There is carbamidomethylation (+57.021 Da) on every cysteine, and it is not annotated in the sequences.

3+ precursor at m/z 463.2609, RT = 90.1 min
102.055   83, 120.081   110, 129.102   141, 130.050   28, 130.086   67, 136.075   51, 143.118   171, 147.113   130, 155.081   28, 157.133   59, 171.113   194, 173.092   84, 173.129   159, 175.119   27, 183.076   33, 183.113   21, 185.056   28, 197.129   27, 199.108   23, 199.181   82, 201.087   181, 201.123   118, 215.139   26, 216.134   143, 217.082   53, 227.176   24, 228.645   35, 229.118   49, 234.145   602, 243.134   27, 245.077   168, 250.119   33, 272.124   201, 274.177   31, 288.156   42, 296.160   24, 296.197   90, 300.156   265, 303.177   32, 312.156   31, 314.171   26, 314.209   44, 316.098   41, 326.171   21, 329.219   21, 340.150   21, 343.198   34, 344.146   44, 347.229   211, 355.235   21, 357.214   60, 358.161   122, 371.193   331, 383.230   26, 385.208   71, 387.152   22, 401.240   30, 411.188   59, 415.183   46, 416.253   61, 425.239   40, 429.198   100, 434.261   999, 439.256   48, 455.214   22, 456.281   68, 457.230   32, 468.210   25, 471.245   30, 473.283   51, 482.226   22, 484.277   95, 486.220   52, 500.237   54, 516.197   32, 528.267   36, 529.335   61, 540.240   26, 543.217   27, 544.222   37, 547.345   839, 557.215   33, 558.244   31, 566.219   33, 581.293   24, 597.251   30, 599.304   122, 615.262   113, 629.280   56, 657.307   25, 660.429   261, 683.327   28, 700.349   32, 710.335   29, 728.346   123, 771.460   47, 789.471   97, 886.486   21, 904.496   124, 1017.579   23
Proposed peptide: VAEAIDELISLSK (0.99)
PTMs: none
Chemical formula: C61H106N14O22
Theoretical neutral mass: 1386.7606 Da
Error: +0.2 ppm
Bond coverage: 11 of 12
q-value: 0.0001
Protein: Plastid-lipid-associated protein 12 (KIW84_066462, A0A9D5A8M4)
Precursor neutral mass: 1386.761 Da
Order taken from the database: V1-A2
Fragment assignments: 102.06 [Imm-E]; 129.10 [y_1-H2O]; 130.09 [y_1-NH3]; 143.12 [a_2]; 147.11 [y_1]; 171.11 [b_2]; 173.09 [internal-AE-CO]; 173.13 [internal-IS-CO]; 183.08 [internal-AE-H2O]; 183.11 [internal-IS-H2O]; 199.18 [internal-LI-CO]; 201.09 [internal-AE]; 201.12 [internal-IS]; 215.14 [internal-EL-CO]; 216.13 [y_2-H2O]; 217.08 [internal-DE-CO]; 227.18 [internal-LI]; 229.12 [internal-ID]; 234.15 [y_2]; 243.13 [internal-EL]; 245.08 [internal-DE]; 272.12 [internal-AEA]; 274.18 [y_5^2+]; 288.16 [internal-SLS]; 296.16 [internal-EAI-H2O]; 296.20 [internal-LIS-H2O]; 300.16 [b_3]; 314.17 [internal-EAI]; 314.21 [internal-LIS]; 329.22 [y_3-H2O]; 340.15 [internal-IDE-H2O]; 343.20 [a_4]; 347.23 [y_3]; 358.16 [internal-IDE]; 371.19 [b_4]; 385.21 [internal-AEAI]; 401.24 [internal-ISLS]; 416.25 [y_4-H2O]; 429.20 [internal-EAID]; 434.26 [y_4]; 456.28 [a_5]; 471.25 [internal-IDEL]; 484.28 [b_5]; 529.34 [y_5-H2O]; 547.35 [y_5]; 581.29 [b_6-H2O]; 599.30 [b_6]; 660.43 [y_6]; 700.35 [a_7]; 710.34 [b_7-H2O]; 728.35 [b_7]; 771.46 [y_7-H2O]; 789.47 [y_7]; 886.49 [y_8-H2O]; 904.50 [y_8]; 1017.58 [y_9]

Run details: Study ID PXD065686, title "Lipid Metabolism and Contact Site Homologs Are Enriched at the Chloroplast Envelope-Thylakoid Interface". Material from Lathyrus oleraceus was analysed. Recorded for this sample: material: chloroplast membrane fraction; extract: sucrose gradient membrane fraction, in-gel tryptic digest. Proteins were cut into peptides with trypsin. Instrument for these spectra: Orbitrap Eclipse.